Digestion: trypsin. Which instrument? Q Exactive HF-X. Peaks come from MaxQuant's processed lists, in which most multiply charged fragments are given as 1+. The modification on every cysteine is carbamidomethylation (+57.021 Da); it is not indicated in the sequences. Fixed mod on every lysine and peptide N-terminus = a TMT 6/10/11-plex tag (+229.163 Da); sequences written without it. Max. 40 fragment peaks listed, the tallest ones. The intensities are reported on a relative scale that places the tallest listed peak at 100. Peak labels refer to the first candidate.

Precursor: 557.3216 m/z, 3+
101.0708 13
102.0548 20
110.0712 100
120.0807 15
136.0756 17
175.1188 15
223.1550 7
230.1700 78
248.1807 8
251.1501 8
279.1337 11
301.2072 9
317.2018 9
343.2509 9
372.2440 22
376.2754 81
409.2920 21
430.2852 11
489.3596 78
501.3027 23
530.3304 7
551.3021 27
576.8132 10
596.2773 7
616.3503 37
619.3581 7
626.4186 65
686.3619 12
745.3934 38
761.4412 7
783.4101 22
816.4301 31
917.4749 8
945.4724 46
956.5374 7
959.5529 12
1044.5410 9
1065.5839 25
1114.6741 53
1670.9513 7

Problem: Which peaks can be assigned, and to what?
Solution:
m/z 376.28: y1 +K
m/z 489.36: y2 +L
m/z 626.42: y3 +H
m/z 317.20: b1 +S
m/z 430.29: b2 +L
m/z 616.35: b4 +AD
m/z 745.39: b5 +E
m/z 816.43: b6 +A
m/z 945.47: b7 +E
m/z 1044.54: b8 +V
m/z 576.81: y8-NH3^2+
m/z 917.47: a7
m/z 223.16: HL-CO internal
m/z 251.15: HL internal
m/z 102.05: imm E
m/z 110.07: imm H
m/z 230.17: whole tag

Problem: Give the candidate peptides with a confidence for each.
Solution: SLADEAEVHLK
ID confidence: confident
Other possibilities: none close